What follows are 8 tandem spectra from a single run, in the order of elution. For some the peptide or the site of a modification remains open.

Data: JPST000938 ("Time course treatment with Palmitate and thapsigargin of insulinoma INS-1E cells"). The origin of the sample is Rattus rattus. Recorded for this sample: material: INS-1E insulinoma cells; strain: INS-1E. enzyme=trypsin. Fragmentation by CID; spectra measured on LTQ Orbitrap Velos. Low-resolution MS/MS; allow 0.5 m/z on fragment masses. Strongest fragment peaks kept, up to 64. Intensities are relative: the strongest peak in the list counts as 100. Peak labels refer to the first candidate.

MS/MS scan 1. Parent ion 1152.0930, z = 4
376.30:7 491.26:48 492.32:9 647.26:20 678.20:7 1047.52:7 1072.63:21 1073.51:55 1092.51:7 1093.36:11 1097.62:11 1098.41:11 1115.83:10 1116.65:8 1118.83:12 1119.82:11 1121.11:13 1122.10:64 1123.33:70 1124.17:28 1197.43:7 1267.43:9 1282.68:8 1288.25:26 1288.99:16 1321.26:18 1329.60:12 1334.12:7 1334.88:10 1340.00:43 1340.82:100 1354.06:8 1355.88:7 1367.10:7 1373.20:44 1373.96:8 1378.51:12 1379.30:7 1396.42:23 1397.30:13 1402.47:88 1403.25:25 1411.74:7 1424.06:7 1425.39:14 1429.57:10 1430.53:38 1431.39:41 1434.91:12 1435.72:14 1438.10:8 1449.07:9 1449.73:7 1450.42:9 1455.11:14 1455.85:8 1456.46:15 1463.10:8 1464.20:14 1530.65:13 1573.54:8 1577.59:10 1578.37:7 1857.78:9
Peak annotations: none made
Leading candidate: no reliable match
Neutral mass: 4604.343 Da

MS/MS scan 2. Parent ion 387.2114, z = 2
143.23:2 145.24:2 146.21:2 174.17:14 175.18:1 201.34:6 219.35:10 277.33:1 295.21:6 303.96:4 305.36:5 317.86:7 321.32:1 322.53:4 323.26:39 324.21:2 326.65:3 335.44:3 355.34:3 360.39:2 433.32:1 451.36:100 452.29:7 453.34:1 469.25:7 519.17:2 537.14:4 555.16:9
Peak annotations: none made
Leading candidate: none found
Neutral mass: 772.408 Da

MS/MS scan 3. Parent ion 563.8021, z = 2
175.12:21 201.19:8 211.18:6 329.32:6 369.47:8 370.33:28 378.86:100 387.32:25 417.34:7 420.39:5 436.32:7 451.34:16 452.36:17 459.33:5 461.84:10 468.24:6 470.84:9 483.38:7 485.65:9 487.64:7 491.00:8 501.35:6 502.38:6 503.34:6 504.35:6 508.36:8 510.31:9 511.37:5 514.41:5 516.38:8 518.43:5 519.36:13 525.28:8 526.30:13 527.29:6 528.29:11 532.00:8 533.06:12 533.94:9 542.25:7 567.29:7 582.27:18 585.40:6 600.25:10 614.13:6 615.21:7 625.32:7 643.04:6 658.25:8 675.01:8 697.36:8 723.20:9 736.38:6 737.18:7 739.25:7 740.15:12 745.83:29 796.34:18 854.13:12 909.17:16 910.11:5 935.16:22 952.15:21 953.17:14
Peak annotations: none made
Leading candidate: no reliable match
Neutral mass: 1125.590 Da

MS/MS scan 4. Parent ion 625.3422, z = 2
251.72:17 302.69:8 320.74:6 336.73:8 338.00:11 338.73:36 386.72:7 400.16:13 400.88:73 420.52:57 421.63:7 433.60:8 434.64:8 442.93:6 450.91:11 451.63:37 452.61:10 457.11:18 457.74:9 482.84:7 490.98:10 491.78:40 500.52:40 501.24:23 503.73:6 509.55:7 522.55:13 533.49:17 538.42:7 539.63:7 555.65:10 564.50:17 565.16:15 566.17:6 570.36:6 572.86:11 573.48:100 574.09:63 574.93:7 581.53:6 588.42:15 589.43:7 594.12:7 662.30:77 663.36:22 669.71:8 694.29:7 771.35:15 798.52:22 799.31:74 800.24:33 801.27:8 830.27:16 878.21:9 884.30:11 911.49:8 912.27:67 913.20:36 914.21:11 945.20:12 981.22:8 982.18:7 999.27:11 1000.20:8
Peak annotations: none made
Leading candidate: no reliable match
Neutral mass: 1248.670 Da

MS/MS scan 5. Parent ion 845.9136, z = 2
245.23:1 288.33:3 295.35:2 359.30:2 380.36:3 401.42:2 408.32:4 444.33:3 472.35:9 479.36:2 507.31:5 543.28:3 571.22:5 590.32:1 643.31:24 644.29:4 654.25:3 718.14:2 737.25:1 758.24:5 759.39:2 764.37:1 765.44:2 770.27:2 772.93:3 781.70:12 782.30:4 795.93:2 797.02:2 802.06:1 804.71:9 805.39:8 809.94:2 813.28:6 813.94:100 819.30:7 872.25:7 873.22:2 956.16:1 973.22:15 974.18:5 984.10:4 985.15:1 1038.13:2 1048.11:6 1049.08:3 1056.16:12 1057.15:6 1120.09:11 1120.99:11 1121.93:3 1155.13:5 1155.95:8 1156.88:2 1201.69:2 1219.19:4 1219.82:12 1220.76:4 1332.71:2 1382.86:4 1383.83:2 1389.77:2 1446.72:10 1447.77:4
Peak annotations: none made
Leading candidate: unassigned
Neutral mass: 1689.813 Da

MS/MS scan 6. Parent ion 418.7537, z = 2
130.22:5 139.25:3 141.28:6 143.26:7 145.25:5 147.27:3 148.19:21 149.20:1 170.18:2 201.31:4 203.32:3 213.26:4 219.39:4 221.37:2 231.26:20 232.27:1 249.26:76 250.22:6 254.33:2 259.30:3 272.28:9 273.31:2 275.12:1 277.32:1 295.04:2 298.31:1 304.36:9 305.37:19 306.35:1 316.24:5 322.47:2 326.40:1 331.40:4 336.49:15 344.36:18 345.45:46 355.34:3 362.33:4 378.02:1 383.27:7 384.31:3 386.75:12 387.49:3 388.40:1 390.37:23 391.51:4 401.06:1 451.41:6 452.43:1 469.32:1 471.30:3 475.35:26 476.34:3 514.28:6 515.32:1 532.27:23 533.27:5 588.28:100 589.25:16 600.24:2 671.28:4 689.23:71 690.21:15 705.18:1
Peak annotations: none made
Leading candidate: no reliable match
Neutral mass: 835.493 Da

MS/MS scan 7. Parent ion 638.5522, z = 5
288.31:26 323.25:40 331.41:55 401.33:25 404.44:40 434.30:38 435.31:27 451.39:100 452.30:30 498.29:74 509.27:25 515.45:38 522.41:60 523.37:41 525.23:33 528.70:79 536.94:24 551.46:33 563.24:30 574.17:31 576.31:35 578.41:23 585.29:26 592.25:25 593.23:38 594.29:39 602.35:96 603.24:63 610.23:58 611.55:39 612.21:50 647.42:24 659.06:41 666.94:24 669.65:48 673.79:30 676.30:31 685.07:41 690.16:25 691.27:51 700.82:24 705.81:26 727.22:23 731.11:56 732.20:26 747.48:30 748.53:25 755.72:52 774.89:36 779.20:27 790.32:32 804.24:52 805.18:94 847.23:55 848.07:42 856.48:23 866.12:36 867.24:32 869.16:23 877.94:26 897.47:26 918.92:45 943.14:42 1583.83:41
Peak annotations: none made
Leading candidate: no confident match
Neutral mass: 3187.725 Da

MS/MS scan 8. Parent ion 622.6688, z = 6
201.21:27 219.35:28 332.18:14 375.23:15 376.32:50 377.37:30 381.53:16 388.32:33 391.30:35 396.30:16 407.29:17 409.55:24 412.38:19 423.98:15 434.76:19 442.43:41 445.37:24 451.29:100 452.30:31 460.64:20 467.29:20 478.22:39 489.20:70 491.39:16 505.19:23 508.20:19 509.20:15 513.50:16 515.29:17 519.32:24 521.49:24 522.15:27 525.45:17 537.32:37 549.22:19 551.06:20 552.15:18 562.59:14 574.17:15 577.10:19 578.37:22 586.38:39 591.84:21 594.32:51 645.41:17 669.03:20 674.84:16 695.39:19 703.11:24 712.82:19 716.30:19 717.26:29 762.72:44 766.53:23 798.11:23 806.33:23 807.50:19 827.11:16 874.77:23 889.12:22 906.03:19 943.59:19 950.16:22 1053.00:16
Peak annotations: none made
Leading candidate: unidentified
Neutral mass: 3729.969 Da